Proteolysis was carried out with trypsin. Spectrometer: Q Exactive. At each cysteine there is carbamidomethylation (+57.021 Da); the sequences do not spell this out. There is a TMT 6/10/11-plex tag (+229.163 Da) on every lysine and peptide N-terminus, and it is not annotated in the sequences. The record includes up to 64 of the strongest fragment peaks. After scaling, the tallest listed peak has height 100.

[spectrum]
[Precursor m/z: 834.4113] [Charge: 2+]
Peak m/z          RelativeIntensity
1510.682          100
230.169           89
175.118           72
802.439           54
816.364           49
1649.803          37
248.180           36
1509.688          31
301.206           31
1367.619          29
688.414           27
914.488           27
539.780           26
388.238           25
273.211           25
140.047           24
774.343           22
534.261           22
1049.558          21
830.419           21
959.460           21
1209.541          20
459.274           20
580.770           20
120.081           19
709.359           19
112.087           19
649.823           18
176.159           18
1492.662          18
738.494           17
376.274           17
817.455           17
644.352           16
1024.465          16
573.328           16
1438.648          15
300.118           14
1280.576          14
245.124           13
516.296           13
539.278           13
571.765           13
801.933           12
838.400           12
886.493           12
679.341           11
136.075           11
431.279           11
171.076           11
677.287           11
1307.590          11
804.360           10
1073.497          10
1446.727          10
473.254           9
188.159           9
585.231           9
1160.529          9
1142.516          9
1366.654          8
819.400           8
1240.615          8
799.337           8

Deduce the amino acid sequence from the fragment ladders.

The neutral mass of the precursor (m/z 834.4113, 2+) is 1666.808 Da.

y ladder as read from the C-terminus, with water plus a proton (19.018) as the base:
y1 175.118: +156.100 = R
y ion 709.359: +534.241 = residues left unassigned
y ion 838.400: +129.041 = E
y ion 1024.465: +186.065 = tentatively W, or A + D, or E + G, order unknown
y ion 1209.541: +185.076 = tentatively A + N, or G + Q, order unknown
y ion 1280.576: +71.035 = A
y ion 1367.619: +87.043 = S
Between the last y ion and the whole peptide (MH+): 300.20 = A with the terminal +229.16

The b ladder begins at 1.007 (a proton) and is read from the N-terminus:
b1 301.206: +300.199 = A with the terminal +229.16
b2 388.238: +87.032 = S
b3 459.274: +71.036 = A
b4 516.296: +57.022 = G
b5 644.352: +128.056 = Q
b ion 830.419: +186.067 = tentatively W, or A + D, or E + G, order unknown
b ion 959.460: +129.041 = E
b ion 1073.497: +114.037 = N
b ion 1160.529: +87.032 = S
b ion 1307.590: +147.061 = F
The gap from the last b ion to the whole peptide (MH+, less water) is 342.21, which corresponds to residues left unassigned

Between the cleavages of b 1307.590 and y 175.118, by the precursor mass: 186.11 = tentatively S + V, order unknown

That gives ASAGQ(186.067 Da)ENSF(186.11 Da)R; these steps do not settle the rest.

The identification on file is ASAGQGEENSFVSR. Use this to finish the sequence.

186.067 = GE (calculated 186.064)
186.11 = VS (calculated 186.100)
Its calculated mass is 1666.811 Da, and the precursor gives 1666.808.

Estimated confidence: high
Ions assigned:
R-NH3 immonium 112.087
F immonium 120.081
y1 175.118
cleaved tag 230.169
y2-NH3 245.124
a1 273.211
b1 301.206
b2 388.238
a3 431.279
b3 459.274
b4 516.296
b5 644.352
y6 709.359
b7 830.419
y7 838.400
b8 959.460
y9 1024.465
b9 1073.497
b10-H2O 1142.516
b10 1160.529
y11 1209.541
y12 1280.576
b11 1307.590
y13 1367.619